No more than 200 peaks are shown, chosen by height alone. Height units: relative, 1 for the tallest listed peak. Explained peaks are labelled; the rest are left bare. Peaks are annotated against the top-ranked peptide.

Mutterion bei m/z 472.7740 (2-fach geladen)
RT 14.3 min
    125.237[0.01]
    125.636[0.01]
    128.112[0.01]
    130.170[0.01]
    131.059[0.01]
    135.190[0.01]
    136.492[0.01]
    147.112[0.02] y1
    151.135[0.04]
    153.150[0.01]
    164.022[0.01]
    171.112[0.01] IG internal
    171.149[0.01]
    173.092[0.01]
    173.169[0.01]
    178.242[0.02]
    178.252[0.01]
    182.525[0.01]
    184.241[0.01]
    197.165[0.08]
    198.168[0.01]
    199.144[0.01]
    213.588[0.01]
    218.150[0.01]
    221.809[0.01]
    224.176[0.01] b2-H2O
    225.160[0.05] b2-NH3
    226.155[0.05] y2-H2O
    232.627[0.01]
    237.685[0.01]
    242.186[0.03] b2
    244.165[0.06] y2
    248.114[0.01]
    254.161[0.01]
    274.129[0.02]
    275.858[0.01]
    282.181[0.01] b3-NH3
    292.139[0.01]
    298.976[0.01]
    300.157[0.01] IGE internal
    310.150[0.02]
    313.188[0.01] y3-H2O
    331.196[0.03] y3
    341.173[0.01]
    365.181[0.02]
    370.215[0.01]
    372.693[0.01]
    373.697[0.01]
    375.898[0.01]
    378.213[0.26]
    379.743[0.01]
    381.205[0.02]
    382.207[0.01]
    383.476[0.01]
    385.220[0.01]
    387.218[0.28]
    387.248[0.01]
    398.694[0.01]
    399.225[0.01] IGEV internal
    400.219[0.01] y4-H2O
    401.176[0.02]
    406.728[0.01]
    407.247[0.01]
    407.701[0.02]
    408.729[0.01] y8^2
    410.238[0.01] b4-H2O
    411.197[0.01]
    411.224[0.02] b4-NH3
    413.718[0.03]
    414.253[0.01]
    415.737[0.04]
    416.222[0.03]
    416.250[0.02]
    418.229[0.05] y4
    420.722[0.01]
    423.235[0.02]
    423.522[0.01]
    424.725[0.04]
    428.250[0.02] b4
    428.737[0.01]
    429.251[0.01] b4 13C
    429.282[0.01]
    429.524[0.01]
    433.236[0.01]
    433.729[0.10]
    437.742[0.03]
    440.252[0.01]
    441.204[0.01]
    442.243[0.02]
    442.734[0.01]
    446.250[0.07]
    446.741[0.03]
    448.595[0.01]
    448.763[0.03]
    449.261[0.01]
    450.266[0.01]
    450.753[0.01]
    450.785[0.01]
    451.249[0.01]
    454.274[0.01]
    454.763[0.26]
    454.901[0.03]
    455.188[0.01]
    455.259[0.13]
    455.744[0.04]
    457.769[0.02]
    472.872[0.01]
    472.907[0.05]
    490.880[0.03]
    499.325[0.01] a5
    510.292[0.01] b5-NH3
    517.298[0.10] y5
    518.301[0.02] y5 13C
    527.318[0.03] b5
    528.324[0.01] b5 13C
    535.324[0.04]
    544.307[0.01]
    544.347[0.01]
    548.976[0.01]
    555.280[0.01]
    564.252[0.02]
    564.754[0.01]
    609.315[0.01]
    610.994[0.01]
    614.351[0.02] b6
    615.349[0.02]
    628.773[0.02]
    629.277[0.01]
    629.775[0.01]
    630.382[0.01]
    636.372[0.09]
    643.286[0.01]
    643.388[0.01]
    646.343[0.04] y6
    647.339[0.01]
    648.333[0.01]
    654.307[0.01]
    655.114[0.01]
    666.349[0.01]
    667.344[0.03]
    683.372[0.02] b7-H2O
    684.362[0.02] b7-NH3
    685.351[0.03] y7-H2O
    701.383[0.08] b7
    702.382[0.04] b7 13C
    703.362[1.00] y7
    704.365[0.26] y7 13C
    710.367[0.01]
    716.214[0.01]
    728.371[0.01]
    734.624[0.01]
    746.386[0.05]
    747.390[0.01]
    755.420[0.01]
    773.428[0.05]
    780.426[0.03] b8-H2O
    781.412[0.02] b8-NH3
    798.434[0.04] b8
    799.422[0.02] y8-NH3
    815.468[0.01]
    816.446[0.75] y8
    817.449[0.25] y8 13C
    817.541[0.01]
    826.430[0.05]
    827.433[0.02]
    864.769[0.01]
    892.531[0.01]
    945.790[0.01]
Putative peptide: KIGEVSSPK, 99%
Chemical formula: C41H73N11O14 | Calculated monoisotopic mass: 943.5338 Da | Matched intensity: 53% | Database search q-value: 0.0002 | Protein match: Replication factor C subunit 1 (RFC1, P35251) | Species: Homo sapiens | Observed mass: 943.533 Da | Order not shown by the fragments: none
Further peaks fit a co-eluting peptide: ATHTAFVAK, 2+, precursor 473.26. Ions: b2 173.092, y2 218.150, b3 310.150, b4 411.197, y5 535.324, y6 636.372, b7 728.371, y7 773.428

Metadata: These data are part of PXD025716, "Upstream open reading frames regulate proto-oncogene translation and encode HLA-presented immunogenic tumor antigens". The sample under study is from Homo sapiens. Sample details: material: CD34-enriched hematopoietic progenitor cells from mobilized blood; clinical group: benign (no hematological malignancy); extract: HLA class I peptides (W6/32 immunoaffinity); method: nano-LC-MS/MS, Orbitrap Fusion Lumos, CID, positive. The experiment did not involve protease digestion of the sample. For these spectra the fragmentation method was CID.